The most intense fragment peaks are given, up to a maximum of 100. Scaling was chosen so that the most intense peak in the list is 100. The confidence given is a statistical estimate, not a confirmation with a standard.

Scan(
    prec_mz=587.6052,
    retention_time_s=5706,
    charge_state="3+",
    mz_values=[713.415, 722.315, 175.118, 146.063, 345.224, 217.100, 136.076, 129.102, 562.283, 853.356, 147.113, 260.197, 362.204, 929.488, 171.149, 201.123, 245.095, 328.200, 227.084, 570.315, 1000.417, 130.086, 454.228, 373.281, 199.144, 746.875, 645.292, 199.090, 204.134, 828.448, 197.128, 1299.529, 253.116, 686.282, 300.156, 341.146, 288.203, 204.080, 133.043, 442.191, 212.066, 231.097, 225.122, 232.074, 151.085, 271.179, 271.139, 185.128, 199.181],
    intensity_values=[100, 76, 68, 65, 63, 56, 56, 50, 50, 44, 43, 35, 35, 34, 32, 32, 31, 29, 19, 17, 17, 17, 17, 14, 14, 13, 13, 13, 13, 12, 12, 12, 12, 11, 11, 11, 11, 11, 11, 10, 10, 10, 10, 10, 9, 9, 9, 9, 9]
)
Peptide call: VVYENGVFMC(+57.02)AEGTGK - almost certain
Chemical formula: C76H117N19O25S2; Precursor error: +1.6 ppm; Share of listed intensity explained: 38%; Bonds covered: 8 of 15; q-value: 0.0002; Organism: Mus musculus
Peak labels: y1 = 147.113 | y2 = 204.134 | y6 = 562.283 | y7 = 722.315 | y8 = 853.356 | y9 = 1000.417 | b2 = 199.144 | b3 = 362.204 | y1-18 = 129.102 | y1-17 = 130.086 | b6-17 = 645.292 | a2 = 171.149 | int(NGV) = 271.139 | imm C(cam) = 133.043 | imm Y = 136.076

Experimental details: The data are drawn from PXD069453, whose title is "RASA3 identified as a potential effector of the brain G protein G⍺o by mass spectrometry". Sampled organism(s): Mus musculus. Recorded for this sample: material: whole brain lysate immunoprecipitate; treatment: control IgG IP; extract: gel plug in-gel tryptic digest. For digestion, trypsin was used. Acquisition instrument: Q Exactive Plus.